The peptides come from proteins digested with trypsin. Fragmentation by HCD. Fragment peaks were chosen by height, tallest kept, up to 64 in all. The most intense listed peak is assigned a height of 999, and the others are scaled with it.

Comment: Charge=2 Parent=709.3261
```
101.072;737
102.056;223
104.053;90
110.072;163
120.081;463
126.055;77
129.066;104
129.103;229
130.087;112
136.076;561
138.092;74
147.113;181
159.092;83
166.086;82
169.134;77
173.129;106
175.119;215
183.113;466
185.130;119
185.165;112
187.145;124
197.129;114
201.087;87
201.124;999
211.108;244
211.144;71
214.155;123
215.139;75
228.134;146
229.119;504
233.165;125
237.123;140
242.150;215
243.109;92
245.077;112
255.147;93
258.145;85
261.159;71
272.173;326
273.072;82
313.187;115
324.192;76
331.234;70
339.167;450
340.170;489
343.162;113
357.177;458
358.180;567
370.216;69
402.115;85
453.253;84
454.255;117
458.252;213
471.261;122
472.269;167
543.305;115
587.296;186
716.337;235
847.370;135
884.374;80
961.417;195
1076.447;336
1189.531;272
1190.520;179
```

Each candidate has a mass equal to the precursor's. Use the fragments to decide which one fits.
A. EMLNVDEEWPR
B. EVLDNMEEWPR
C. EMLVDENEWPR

EVLDNMEEWPR, listed as B.

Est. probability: 99%
Fragment ions:
102.056: a1
104.053: immonium M
159.092: immonium W
175.119: y1
201.124: a2
211.108: b2-H2O
229.119: b2
255.147: y2-NH3
272.173: y2
324.192: b3-H2O
343.162: int LDN
458.252: y3
587.296: y4
716.337: y5
847.370: y6
961.417: y7
1076.447: y8
1189.531: y9